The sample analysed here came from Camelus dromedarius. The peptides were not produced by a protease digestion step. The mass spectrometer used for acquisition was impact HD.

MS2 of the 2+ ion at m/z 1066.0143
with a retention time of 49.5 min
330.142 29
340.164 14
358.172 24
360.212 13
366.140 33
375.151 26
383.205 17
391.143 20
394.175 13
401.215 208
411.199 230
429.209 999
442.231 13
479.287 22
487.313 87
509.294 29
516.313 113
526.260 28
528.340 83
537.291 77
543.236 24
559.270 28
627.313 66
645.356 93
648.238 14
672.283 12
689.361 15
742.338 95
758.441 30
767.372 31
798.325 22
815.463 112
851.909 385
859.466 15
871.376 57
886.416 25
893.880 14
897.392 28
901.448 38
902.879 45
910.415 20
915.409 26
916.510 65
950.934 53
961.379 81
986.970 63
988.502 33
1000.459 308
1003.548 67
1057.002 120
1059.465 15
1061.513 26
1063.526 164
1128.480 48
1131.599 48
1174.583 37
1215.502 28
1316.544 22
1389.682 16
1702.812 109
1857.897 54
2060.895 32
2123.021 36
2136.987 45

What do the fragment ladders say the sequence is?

The 2+ precursor ion, m/z 1066.0143, has neutral mass 2130.014 Da.

y ions read from the C-terminal end; the starting point is water plus a proton (19.018):
y ion 360.212: +341.194 = a stretch of undetermined residues
y ion 516.313: +156.101 = R
y ion 645.356: +129.043 = E
y ion 758.441: +113.085 = L/I
y ion 815.463: +57.022 = G
y ion 916.510: +101.047 = T
y ion 1003.548: +87.038 = S
y ion 1131.599: +128.051 = Q
y ion 1389.682: +258.083 = tentatively E + E
y ion 1702.812: +313.130 = a stretch of undetermined residues
Delta (MH+ - last y): 428.21 = a stretch of undetermined residues

b series (read from the N-terminus; start 1.007, a proton):
b ion 330.142: +329.135 = a stretch of undetermined residues
b ion 429.209: +99.067 = V
b ion 526.260: +97.051 = P
b ion 627.313: +101.053 = T
b ion 742.338: +115.025 = D
b ion 871.376: +129.038 = E
b ion 1128.480: +257.104 = a gap consistent with A + W, or E + Q
b ion 1215.502: +87.022 = S
b ion 1316.544: +101.042 = T

Joining the ladders at b 871.376 and y 1131.599: 129.05 = E

Combined: <gap 329.135>VPTDEEQSTGLER<gap 341.194>. These steps give only the mass of each gap. L = Leu or Ile.

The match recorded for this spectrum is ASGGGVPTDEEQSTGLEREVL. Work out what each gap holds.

- ASGGG: calculated 329.134, observed 329.135
- EVL: calculated 341.195, observed 341.194
Peptide mass: 2130.008 Da (calculated).

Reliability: near certain, 99%
Marked peaks:
360.212: y3
516.313: y4
645.356: y5
758.441: y6
815.463: y7
916.510: y8
1003.548: y9
1131.599: y10
1389.682: y12
1702.812: y15
851.909: y15(2+)
901.448: y16(2+)
986.970: y19(2+)
330.142: b5
429.209: b6
526.260: b7
627.313: b8
742.338: b9
871.376: b10
1128.480: b12
1215.502: b13
1316.544: b14
886.416: b18(2+)
950.934: b19(2+)
1000.459: b20(2+)
411.199: b6-18
401.215: a6
1057.002: prec-18(2+)